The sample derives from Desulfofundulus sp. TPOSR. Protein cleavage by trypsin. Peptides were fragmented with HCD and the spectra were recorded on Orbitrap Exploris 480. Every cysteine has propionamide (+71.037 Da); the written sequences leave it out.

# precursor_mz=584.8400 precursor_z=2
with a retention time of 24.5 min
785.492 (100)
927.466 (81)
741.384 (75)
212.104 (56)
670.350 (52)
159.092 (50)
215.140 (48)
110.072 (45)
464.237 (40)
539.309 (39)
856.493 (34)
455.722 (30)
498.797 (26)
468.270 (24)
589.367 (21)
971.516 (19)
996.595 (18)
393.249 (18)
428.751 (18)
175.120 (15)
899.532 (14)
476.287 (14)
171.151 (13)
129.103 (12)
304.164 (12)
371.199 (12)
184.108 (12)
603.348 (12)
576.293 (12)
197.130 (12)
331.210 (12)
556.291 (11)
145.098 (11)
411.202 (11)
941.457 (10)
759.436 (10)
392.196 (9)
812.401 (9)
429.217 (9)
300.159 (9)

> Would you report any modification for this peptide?
No, nothing to report.

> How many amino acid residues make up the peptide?
Residue count: 11.

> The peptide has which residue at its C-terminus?
R (arginine).

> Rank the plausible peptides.
TAPNPVLSTIR
Probability correct: 95%

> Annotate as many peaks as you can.
175.120 -> y_1; 476.287 -> y_4; 589.367 -> y_5; 785.492 -> y_7; 393.249 -> y_7²⁺; 899.532 -> y_8; 996.595 -> y_9; 498.797 -> y_9²⁺; 145.098 -> a_2
Apparently also in the isolation window: EIWAMAHGVR, 2+, precursor 585.30. Ions: 331.210 -> y_3; 429.217 -> b_3; 468.270 -> y_4; 539.309 -> y_5; 670.350 -> y_6; 741.384 -> y_7; 927.466 -> y_8